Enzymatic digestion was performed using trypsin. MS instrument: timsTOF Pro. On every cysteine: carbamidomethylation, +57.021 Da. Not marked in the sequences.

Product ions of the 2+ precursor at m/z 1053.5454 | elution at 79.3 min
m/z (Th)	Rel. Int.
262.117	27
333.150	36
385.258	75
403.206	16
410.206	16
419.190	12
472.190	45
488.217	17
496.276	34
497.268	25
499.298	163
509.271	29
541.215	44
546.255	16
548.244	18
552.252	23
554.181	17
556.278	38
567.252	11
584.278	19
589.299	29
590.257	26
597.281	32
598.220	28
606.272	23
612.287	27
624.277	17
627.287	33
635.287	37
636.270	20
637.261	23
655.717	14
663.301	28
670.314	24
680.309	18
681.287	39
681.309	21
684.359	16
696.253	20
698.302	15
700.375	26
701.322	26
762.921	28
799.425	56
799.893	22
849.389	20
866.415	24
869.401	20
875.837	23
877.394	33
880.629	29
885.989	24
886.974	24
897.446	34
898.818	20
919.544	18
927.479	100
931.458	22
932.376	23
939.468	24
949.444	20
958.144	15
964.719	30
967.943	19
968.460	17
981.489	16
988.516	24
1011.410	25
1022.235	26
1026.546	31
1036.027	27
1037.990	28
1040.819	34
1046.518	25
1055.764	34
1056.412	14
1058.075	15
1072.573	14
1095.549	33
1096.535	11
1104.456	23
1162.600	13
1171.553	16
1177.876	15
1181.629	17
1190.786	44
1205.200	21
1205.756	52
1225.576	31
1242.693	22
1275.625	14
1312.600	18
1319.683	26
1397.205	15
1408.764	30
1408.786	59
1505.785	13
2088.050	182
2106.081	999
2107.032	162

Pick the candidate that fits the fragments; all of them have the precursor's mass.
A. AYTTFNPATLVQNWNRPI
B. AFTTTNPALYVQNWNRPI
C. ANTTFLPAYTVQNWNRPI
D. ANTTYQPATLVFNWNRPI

Pick A, AYTTFNPATLVQNWNRPI. Ion matches (b and y): 10 for A, 6 for B, 6 for C and 4 for D.

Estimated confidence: very strong
Matched peaks: y3 at 385.258 | y4 at 499.298 | y6 at 799.425 | y7 at 927.479 | y8 at 1026.546 | y12 at 1408.764 | b5 at 584.278 | b6 at 698.302 | b8 at 866.415 | b16 2+ at 939.468 | y13-NH3 at 1505.785 | b4-H2O at 419.190 | b6-H2O at 680.309 | b6-NH3 at 681.287 | b8-NH3 at 849.389 | b9-H2O at 949.444 | b11-NH3 at 1162.600 | a5 at 556.278 | precursor at 2106.081